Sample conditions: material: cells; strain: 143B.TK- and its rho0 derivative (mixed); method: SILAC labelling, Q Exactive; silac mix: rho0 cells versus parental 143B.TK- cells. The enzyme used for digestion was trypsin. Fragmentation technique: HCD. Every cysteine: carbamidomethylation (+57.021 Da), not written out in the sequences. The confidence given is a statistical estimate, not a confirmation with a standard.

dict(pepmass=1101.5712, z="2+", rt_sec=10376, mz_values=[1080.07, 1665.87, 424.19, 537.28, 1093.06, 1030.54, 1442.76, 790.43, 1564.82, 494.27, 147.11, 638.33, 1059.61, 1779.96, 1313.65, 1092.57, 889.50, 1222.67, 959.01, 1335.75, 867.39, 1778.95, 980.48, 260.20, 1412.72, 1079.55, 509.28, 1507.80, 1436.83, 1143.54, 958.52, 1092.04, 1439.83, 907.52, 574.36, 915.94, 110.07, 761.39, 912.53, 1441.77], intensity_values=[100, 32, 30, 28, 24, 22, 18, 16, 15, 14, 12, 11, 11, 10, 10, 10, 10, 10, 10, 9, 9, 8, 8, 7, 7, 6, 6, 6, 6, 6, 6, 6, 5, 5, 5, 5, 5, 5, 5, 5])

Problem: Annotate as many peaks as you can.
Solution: 147.11 y1+; 260.20 y2+; 574.36 y5+; 790.43 y7+; 889.50 y8+; 1059.61 y10+; 1222.67 y11+; 1335.75 y12+; 1507.80 y14+; 1564.82 y15+; 1665.87 y16+; 1778.95 y17+; 958.52 y18++; 1030.54 y20++; 424.19 b4+; 537.28 b5+; 638.33 b6+; 867.39 b9+; 980.48 b10+; 1143.54 b11+; 1313.65 b13+; 1412.72 b14+; 509.28 a5+; 1092.57 prec-H2O++; 1093.06 prec-NH3++; 110.07 immonium H; 1779.96 y17+ isotope

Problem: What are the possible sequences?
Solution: (+43.01)-VGSHITGGDIYGIVSENSLIK
Reliability: secure